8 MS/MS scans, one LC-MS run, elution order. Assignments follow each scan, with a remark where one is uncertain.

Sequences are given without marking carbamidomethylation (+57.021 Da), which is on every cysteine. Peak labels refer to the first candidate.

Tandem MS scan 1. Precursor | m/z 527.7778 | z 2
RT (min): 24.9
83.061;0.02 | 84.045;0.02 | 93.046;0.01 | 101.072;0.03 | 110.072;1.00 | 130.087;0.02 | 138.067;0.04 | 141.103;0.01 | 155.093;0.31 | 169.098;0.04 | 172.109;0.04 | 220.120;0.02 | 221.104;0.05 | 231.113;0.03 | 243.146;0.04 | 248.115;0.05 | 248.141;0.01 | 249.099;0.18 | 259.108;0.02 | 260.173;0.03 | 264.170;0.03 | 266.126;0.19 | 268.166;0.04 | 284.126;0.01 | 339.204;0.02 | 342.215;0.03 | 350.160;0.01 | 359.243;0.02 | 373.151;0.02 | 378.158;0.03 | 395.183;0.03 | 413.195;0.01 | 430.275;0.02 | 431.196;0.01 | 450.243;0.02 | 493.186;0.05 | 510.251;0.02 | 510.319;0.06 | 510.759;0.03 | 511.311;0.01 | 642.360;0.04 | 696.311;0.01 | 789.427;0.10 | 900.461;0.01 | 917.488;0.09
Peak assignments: 260.173 y2+ +AR[Methyl]; 359.243 y3+ +V; 430.275 y4+ +A; 264.170 y5++ +P; 642.360 y6+ +D; 789.427 y7+ +F; 917.488 y8+ +Q; 266.126 b2+ +HQ; 413.195 b3+ +F; 696.311 b6+ +DPA; 172.109 y1-NH3+; 243.146 y2-NH3+; 342.215 y3-NH3+; 900.461 y8-NH3+; 450.243 y8-H2O++; 248.115 b2-H2O+; 249.099 b2-NH3+; 395.183 b3-H2O+; 141.103 PA-CO internal; 169.098 PA internal; 268.166 PAV internal; 284.126 DPA internal; 339.204 PAVA internal; 431.196 FDPA internal; 84.045 immonium Q-NH3; 101.072 immonium Q; 110.072 immonium H
Top candidate: HQFDPAVAR[Methyl]
Reliability: 0.90
Backbone bonds with an ion: 7 of 8
Order not shown by the fragments: A8-R9

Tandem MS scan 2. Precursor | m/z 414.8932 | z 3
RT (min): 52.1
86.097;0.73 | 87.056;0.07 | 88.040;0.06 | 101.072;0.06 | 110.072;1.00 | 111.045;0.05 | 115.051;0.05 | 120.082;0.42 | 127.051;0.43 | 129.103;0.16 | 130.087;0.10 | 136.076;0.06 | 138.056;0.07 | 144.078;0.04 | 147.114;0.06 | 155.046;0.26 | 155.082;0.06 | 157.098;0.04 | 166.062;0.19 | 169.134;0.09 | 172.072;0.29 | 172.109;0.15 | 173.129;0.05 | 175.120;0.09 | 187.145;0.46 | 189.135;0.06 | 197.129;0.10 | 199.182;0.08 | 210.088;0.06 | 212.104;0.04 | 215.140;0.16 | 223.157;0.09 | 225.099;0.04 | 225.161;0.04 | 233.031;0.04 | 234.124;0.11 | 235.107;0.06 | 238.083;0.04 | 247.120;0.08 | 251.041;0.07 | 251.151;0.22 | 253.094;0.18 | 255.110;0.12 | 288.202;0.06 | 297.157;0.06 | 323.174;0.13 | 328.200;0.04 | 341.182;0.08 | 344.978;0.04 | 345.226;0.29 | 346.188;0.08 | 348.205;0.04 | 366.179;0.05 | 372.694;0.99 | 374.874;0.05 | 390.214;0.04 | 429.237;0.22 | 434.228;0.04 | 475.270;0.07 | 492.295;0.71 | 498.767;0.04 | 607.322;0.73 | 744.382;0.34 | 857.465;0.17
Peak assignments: 189.135 y1+ +R[Methyl]; 288.202 y2+ +V; 345.226 y3+ +G; 492.295 y4+ +F; 607.322 y5+ +D; 744.382 y6+ +H; 372.694 y6++; 857.465 y7+ +I; 429.237 y7++; 172.072 b2+ +GN; 172.109 y1-NH3+; 328.200 y3-NH3+; 475.270 y4-NH3+; 155.046 b2-NH3+; 255.110 b3-H2O+; 144.078 a2+; 129.103 GV-CO internal; 157.098 GV internal; 187.145 TI-CO internal; 197.129 TI-H2O internal; 215.140 TI internal; 223.157 IH-CO internal; 225.099 HD-CO internal; 251.151 IH internal; 253.094 HD internal; 366.179 IHD internal; 86.097 immonium L/I; 87.056 immonium N; 88.040 immonium D; 110.072 immonium H; 120.082 immonium F
Top candidate: GNTIIHDFGVR[Methyl]
Reliability: 0.90
Backbone bonds with an ion: 8 of 10
Order not shown by the fragments: G1-N2, T3-I4

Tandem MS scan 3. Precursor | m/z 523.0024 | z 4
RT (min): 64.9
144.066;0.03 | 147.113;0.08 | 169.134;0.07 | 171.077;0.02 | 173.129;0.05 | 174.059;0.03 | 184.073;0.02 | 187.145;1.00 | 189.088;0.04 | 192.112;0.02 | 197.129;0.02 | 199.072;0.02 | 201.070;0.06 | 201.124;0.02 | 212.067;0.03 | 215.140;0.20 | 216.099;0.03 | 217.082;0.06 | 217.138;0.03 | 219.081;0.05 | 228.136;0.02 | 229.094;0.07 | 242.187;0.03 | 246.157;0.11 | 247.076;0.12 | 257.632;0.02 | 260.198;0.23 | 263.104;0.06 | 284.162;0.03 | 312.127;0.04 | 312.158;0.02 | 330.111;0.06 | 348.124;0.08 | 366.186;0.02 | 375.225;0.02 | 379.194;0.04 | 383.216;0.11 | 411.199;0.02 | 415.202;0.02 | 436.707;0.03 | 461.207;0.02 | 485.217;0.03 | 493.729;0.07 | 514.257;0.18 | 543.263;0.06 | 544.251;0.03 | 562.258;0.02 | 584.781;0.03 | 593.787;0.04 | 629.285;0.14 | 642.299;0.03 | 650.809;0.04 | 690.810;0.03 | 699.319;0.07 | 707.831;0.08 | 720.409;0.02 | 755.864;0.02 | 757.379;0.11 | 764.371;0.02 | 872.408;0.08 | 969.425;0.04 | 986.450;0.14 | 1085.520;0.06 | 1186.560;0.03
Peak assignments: 246.157 y2+ +GR[Methyl]; 383.216 y3+ +H; 192.112 y3++; 514.257 y4+ +M; 257.632 y4++; 629.285 y5+ +D; 757.379 y6+ +K; 379.194 y6++; 872.408 y7+ +D; 436.707 y7++; 986.450 y8+ +N; 493.729 y8++; 1085.520 y9+ +V; 543.263 y9++; 1186.560 y10+ +T; 593.787 y10++; 650.809 y11++ +N; 707.831 y12++ +N; 764.371 y13++ +I; 215.140 b2+ +TL; 461.207 b4+ +MD; 562.258 b5+ +T; 366.186 y3-NH3+; 969.425 y8-NH3+; 485.217 y8-NH3++; 584.781 y10-H2O++; 642.299 y11-NH3++; 699.319 y12-NH3++; 755.864 y13-NH3++; 197.129 b2-H2O+; 544.251 b5-H2O+; 187.145 a2+; 173.129 TV-CO internal; 189.088 DT-CO internal; 199.072 DT-H2O internal; 201.124 TV internal; 216.099 NT internal; 217.082 DT internal; 219.081 MD-CO internal; 228.136 IN internal; 229.094 NN internal; 247.076 MD internal; 330.111 MDT-H2O internal; 348.124 MDT internal
Top candidate: TLMDTINNTVNDKDMHGR[Methyl]
Reliability: 0.90
Backbone bonds with an ion: 14 of 17
Order not shown by the fragments: T1-L2, M3-D4, G17-R18

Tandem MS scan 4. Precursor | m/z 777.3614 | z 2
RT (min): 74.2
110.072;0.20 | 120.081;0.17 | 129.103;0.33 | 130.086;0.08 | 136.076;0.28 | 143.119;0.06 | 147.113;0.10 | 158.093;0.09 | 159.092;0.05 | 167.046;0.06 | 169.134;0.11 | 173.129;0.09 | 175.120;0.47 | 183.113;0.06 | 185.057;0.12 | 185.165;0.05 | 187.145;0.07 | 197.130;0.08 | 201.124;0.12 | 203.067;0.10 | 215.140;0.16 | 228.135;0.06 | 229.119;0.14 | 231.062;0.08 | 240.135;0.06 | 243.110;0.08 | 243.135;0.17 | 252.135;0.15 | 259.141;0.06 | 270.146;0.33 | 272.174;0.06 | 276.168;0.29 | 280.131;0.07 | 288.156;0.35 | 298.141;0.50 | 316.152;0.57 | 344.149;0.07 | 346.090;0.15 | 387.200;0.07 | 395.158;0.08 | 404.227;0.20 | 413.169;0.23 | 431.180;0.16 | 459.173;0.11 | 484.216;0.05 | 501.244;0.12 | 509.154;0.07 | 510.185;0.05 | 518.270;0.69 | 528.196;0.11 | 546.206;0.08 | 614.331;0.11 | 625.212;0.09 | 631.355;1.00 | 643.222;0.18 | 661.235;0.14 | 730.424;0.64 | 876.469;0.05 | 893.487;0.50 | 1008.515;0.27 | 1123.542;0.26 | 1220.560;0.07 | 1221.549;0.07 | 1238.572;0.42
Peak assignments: 175.120 y1+ +R; 276.168 y2+ +T; 404.227 y3+ +Q; 518.270 y4+ +N; 631.355 y5+ +L; 730.424 y6+ +V; 893.487 y7+ +Y; 1008.515 y8+ +D; 1123.542 y9+ +D; 1238.572 y10+ +D; 203.067 b2+ +[Formyl]-SS; 316.152 b3+ +I; 431.180 b4+ +D; 546.206 b5+ +D; 661.235 b6+ +D; 158.093 y1-NH3+; 259.141 y2-NH3+; 387.200 y3-NH3+; 501.244 y4-NH3+; 614.331 y5-NH3+; 876.469 y7-NH3+; 1220.560 y10-H2O+; 1221.549 y10-NH3+; 185.057 b2-H2O+; 298.141 b3-H2O+; 413.169 b4-H2O+; 528.196 b5-H2O+; 643.222 b6-H2O+; 288.156 a3+; 173.129 SI-CO internal; 183.113 SI-H2O internal; 201.124 SI internal; 228.135 LN internal; 229.119 ID internal; 231.062 DD internal; 243.110 NQ internal; 344.149 IDD internal; 346.090 DDD internal; 459.173 IDDD internal; 509.154 DDDY internal; 136.076 immonium Y
Top candidate: [Formyl]-SSIDDDYVLNQTR
Reliability: 0.85
Backbone bonds with an ion: 11 of 12
Order not shown by the fragments: S1-S2

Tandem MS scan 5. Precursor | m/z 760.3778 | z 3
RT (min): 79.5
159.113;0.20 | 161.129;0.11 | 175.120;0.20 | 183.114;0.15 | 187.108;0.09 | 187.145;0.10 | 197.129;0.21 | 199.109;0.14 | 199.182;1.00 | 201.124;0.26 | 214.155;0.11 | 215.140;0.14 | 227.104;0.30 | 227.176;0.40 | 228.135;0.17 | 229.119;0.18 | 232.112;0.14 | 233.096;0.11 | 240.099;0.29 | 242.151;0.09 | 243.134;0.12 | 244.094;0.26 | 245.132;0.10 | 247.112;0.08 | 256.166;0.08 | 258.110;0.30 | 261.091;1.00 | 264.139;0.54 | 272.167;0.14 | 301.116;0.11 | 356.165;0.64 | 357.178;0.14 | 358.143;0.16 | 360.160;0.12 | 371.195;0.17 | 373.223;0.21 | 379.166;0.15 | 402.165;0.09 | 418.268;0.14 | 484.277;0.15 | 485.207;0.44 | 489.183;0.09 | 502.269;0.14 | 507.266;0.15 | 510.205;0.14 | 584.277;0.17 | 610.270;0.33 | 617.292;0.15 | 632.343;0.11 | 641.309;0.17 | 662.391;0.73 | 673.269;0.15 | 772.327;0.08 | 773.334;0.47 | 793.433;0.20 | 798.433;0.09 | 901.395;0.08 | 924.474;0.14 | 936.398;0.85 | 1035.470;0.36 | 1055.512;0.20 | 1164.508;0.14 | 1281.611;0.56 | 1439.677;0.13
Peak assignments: 418.268 y3+ +KE[Methyl]K; 662.391 y5+ +PF; 793.433 y6+ +M; 924.474 y7+ +M; 1055.512 y8+ +M; 1281.611 y10+ +PE; 641.309 y10++; 1439.677 y12+ +GT; 227.176 b2+ +II; 484.277 b4+ +EQ; 201.124 y3-NH3++; 199.182 a2+; 301.116 NEG internal; 357.178 INE internal; 358.143 PEM internal; 371.195 IEQ internal; 373.223 PFK internal; 402.165 NEGT internal; 489.183 PEMM internal
Top candidate: IIEQINEGTPEMMMPFKE[Methyl]K
Reliability: 0.55
Also possible: IIEQINEGTPEMMMPFKEK[Methyl] - 0.30; IIEQINEGTPEMMMPFK[Methyl]EK - 0.05
The site of the modification is ambiguous.

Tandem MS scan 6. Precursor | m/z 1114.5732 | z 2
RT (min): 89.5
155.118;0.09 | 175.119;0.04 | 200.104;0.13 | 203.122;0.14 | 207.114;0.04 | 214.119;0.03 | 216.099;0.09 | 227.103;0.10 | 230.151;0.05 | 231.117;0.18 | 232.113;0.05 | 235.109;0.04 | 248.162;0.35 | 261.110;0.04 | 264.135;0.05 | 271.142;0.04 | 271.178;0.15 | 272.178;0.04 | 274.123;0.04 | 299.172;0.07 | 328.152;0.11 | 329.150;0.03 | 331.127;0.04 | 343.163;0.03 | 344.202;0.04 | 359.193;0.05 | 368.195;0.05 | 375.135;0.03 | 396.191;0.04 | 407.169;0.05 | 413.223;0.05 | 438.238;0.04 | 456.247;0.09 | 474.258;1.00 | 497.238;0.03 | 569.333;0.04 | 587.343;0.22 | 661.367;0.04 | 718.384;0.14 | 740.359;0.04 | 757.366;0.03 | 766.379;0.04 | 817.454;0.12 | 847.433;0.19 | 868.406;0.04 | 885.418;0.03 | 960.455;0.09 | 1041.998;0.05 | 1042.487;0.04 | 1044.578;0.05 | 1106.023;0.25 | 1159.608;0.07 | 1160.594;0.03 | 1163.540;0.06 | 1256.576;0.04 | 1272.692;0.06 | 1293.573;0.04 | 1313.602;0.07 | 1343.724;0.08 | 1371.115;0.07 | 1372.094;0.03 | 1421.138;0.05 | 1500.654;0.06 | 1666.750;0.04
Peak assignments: 248.162 y2+ +TK; 474.258 y4+ +PE; 587.343 y5+ +L; 718.384 y6+ +M; 817.454 y7+ +V; 1044.578 y9+ +NI; 1159.608 y10+ +N[Deamidated]; 1272.692 y11+ +L; 1343.724 y12+ +A; 200.104 b3+ +AAG; 299.172 b4+ +V; 885.418 b9+; 230.151 y2-H2O+; 359.193 y3-H2O+; 456.247 y4-H2O+; 569.333 y5-H2O+; 396.191 b5-NH3+; 497.238 b6-NH3+; 271.178 a4+; 203.122 VM-CO internal; 214.119 VN internal; 216.099 NT internal; 227.103 PE internal; 231.117 VM internal; 271.142 GVN internal; 328.152 PET internal; 331.127 NTD internal; 343.163 LN[Deamidated]N internal; 344.202 IVM internal
Top candidate: AAGVNTDQQALN[Deamidated]NIVMLPETK
Reliability: 0.95
Backbone bonds with an ion: 11 of 20
Order not shown by the fragments: A1-G3, N5-Q9, N13-I14, P18-E19, T20-K21

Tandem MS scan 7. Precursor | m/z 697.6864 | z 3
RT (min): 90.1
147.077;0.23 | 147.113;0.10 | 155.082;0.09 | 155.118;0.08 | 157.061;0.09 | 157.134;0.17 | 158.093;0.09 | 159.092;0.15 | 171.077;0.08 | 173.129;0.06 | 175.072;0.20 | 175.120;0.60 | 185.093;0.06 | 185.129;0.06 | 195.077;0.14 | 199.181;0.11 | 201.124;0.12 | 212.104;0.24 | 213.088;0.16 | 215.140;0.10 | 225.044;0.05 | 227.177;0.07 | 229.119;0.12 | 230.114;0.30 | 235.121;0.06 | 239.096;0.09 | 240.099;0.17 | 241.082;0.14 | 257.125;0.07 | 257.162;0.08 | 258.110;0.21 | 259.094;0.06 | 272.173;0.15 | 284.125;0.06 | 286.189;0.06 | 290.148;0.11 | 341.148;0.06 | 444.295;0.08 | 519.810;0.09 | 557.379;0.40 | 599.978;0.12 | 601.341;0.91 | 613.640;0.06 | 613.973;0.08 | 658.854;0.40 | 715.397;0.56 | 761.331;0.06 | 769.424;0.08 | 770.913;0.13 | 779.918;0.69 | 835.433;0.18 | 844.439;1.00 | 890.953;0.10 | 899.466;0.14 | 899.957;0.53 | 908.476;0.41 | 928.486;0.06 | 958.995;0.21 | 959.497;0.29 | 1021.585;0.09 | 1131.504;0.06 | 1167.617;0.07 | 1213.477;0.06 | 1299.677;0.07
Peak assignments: 175.120 y1+ +R; 444.295 y4+ +GLV; 557.379 y5+ +L; 769.424 y7+ +D[Dehydrated]D; 519.810 y9++ +LR; 601.341 y10++ +Y; 658.854 y11++ +D; 715.397 y12++ +L; 779.918 y13++ +E; 844.439 y14++ +E; 908.476 y15++ +Q; 958.995 y16++ +T; 175.072 b2+ +SS; 158.093 y1-NH3+; 257.162 y2-NH3+; 1021.585 y9-NH3+; 1299.677 y11-NH3+; 770.913 y13-H2O++; 835.433 y14-H2O++; 899.466 y15-H2O++; 899.957 y15-NH3++; 157.061 b2-H2O+; 258.110 b3-H2O+; 147.077 a2+; 201.124 LD-CO internal; 212.104 TQ-H2O internal; 229.119 LD internal; 230.114 TQ internal; 241.082 EE-H2O internal; 259.094 EE internal; 959.497 y16++ iso1
Top candidate: SSTQEELDYLRD[Dehydrated]DLGLVR
Reliability: 0.45
Also possible: SSTQEELDYLRDD[Dehydrated]LGLVR - 0.45
The site of the modification is ambiguous.

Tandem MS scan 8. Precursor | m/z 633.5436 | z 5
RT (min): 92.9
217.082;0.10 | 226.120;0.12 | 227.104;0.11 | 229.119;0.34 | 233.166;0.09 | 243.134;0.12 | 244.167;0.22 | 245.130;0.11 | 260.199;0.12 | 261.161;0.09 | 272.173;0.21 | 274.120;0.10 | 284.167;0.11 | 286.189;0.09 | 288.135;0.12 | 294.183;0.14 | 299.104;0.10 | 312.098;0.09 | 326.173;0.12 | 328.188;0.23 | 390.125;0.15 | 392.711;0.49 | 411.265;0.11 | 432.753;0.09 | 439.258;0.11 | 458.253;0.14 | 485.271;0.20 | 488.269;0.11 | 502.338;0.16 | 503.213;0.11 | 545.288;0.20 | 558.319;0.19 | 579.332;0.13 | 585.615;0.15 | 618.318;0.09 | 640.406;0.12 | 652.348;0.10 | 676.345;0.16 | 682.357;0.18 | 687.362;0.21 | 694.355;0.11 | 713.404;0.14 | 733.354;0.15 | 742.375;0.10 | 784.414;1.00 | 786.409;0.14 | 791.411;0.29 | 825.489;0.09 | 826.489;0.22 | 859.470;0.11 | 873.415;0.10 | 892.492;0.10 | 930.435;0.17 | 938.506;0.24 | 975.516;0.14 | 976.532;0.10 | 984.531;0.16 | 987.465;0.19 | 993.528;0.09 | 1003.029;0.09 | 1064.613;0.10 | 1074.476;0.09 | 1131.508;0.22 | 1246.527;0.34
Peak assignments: 558.319 y4+; 687.362 y5+ +E; 784.414 y6+ +P; 392.711 y6++; 984.531 y8+ +TV; 938.506 y16++; 1003.029 y17++ +E; 326.173 VPE internal; 411.265 PLTV internal; 682.357 PLGREE internal
Top candidate: VISTIQTGATWEPLGREEPLTVPEVHFR at M+1
Reliability: 0.60

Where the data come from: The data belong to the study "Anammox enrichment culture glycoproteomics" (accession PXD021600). The study's record names Candidatus Kuenenia stuttgartensis and Candidatus Brocadia sapporoensis. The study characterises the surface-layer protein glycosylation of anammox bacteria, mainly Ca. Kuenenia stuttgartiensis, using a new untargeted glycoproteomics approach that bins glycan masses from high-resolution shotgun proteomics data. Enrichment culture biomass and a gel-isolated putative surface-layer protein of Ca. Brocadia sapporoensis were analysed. Recorded for this sample: material: enrichment culture biomass. Proteins were proteolysed with trypsin. Acquisition details: instrument Q Exactive, fragmentation HCD.